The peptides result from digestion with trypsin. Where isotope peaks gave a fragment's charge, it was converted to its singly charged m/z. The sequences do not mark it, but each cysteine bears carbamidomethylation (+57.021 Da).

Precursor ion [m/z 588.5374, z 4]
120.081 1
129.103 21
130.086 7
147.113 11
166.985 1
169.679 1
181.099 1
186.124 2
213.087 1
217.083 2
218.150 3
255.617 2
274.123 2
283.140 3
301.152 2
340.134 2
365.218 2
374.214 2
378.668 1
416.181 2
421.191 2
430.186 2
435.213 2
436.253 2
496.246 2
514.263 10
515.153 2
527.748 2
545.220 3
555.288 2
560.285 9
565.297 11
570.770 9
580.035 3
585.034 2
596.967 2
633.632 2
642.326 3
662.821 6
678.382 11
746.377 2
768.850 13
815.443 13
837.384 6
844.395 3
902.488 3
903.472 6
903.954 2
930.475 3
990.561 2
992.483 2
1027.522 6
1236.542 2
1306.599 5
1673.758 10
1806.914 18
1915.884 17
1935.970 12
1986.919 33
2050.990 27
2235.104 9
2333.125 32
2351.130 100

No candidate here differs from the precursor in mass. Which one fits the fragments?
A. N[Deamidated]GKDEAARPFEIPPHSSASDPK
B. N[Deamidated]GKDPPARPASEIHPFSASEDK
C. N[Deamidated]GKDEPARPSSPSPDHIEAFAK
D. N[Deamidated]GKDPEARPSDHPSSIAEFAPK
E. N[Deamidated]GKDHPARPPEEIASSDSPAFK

Pick C, N[Deamidated]GKDEPARPSSPSPDHIEAFAK. Count of matched b and y ions: 8 for A, 5 for B, 25 for C, 6 for D and 8 for E.

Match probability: 0.98
Fragment assignments: 120.081: imm F; 129.103: y1-H2O+; 130.086: y1-NH3+; 147.113: y1+; 186.124: internal GK; 213.087: internal PD; 218.150: y2+; 283.140: b3-H2O+; 301.152: b3+; 365.218: y3+; 416.181: b4+; 435.213: b8++; 436.253: y4+; 514.263: y9++; 545.220: b5+; 565.297: y5+; 570.770: b11++; 662.821: b13++; 678.382: y6+; 768.850: b15++; 815.443: y7+; 837.384: b16++; 903.954: y17++; 930.475: y8+; 1027.522: y9+; 1306.599: b13-H2O+; 1673.758: b16+; 1806.914: y17+; 1915.884: b18+; 1935.970: y18+; 1986.919: b19+; 2050.990: y19+; 2351.130: prec+